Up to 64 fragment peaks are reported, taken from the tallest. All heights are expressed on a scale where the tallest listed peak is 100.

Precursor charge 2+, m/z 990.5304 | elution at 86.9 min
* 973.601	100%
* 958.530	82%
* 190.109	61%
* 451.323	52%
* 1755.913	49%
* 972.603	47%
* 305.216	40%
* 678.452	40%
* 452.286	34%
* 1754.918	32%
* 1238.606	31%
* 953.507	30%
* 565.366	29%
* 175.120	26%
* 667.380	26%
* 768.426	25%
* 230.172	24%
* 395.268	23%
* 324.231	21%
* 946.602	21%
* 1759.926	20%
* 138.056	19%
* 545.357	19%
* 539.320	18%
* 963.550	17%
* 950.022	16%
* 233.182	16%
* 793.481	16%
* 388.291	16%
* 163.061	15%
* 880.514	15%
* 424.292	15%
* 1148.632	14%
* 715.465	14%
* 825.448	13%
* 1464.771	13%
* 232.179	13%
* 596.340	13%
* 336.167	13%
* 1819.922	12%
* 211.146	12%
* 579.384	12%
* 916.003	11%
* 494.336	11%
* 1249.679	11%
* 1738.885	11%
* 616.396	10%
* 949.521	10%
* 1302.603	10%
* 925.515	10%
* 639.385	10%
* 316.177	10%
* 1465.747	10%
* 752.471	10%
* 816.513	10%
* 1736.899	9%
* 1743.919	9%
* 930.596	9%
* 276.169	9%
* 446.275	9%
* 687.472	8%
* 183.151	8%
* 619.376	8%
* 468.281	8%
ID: [TMTpro]-FSGATGQM[Oxidation]SDLNK[TMTpro], probability 0.99
Modified residues: a TMTpro tag on the N-terminus, oxidation on M8 and a TMTpro tag on K13
Formula: C72[13C]14H140N18[15N]4O28S
Calculated monoisotopic mass: 1979.0279 Da
Error: +9.3 ppm
Cleavages seen: 12 of 12
Residues whose order the peaks leave open: none
Fragment matches: 305.22 [intact tag]; 424.29 [a1]; 451.32 [y1]; 452.29 [b1]; 539.32 [b2]; 565.37 [y2]; 596.34 [b3]; 639.39 [a4]; 667.38 [b4]; 678.45 [y3]; 768.43 [b5]; 793.48 [y4]; 825.45 [b6]; 880.51 [y5]; 925.52 [a7]; 953.51 [b7]; 958.53 [precursor-CH4SO^2]; 963.55 [y6-CH4SO]; 1148.63 [y8-CH4SO]; 1238.61 [b10-CH4SO]; 1249.68 [y9-CH4SO]; 1302.60 [b10]; 1464.77 [y12-CH4SO]

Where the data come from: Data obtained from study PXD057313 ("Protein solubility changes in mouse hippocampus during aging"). This sample is of Mus musculus origin. Recorded for this sample: run type: fraction series; material: hippocampus; fraction: 6. Enzyme used for proteolysis: trypsin. Fragment spectra were generated by HCD and measured on Orbitrap Exploris 480.